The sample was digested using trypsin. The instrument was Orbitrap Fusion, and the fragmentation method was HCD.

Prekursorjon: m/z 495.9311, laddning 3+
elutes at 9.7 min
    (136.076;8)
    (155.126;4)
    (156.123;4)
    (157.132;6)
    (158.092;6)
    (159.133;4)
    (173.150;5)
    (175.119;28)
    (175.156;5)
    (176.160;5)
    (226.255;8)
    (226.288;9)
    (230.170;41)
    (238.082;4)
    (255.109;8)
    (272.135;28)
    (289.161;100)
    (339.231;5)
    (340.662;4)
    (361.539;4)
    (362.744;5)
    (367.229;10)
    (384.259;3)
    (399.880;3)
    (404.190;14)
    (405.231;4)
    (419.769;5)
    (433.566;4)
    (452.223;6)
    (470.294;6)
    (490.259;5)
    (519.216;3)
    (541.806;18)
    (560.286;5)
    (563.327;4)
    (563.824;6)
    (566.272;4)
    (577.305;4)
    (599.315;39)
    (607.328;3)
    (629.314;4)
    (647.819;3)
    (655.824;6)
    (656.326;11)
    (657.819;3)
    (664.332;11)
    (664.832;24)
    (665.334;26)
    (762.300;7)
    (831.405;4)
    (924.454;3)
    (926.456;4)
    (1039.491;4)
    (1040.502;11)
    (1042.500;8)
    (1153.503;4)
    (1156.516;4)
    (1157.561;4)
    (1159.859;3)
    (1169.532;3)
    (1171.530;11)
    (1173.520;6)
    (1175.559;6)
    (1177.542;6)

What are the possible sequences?
(tmt)-HK(tmt)NEDDNR
Probability: 99%

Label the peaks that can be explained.
158.092 (y1-17), 175.119 (y1), 230.170 (whole tag), 272.135 (y2-17), 289.161 (y2), 339.231 (a1), 362.744 (b2^2), 367.229 (b1), 404.190 (y3), 419.769 (b3^2), 490.259 (precursor-17^3), 519.216 (y4), 541.806 (b5^2), 560.286 (y7^2), 599.315 (b6^2), 647.819 (b7-17^2), 762.300 (y6)

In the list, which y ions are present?
y1, y2, y3, y4, y6 and y7.

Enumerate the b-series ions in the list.
b1, b2, b3, b5 and b6.

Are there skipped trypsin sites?
Missed after K2; count 1.